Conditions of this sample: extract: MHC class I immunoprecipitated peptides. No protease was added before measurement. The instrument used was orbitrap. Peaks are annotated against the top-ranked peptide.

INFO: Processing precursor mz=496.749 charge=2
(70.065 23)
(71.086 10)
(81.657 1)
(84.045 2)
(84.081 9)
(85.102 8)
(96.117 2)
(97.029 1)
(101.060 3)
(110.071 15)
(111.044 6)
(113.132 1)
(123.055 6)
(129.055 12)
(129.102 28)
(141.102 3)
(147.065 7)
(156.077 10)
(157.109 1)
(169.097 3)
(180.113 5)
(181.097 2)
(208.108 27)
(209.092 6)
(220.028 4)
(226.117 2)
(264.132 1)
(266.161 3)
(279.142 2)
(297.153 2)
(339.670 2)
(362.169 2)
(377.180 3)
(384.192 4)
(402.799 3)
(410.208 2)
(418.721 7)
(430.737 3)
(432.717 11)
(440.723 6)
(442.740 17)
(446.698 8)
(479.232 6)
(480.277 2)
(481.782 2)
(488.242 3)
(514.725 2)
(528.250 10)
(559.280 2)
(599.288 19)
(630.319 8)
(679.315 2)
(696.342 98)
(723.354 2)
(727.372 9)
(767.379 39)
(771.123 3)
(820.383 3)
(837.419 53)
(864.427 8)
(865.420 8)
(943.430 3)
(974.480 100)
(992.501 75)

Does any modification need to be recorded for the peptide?
No modification to report.

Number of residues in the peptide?
9 residues.

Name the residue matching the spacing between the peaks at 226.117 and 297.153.
The gap is 71.036, which matches alanine (A), residue mass 71.037.

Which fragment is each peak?
y1 +H 156.077
y4 +SRE 528.250
y5 +A 599.288
y6 +P 696.342
y7 +A 767.379
y7(2+) 384.192
y8 +P 864.427
y8(2+) 432.717
b2 +QP 226.117
b3 +A 297.153
b8 837.419
y6-NH3 679.315
y6-H2O(2+) 339.670
b2-H2O 208.108
b2-NH3 209.092
b3-H2O 279.142
b4-NH3 377.180
b8-NH3 820.383
b8-H2O(2+) 410.208
p-NH3(2+) 488.242
int(PA-CO) 141.102
int(PA) 169.097
imm. P 70.065
imm. E-H2O 84.045
imm. H 110.071

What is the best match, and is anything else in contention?
- QPAPASREH (confidence 99%)

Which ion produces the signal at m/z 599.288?
m/z 599.288: y5, the last 5 residues (ASREH), charge 1+.

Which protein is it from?
Pro-interleukin-16 (IL16, Q14005), residues 817 to 825.

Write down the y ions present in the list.
y1, y4, y5, y6, y7 and y8.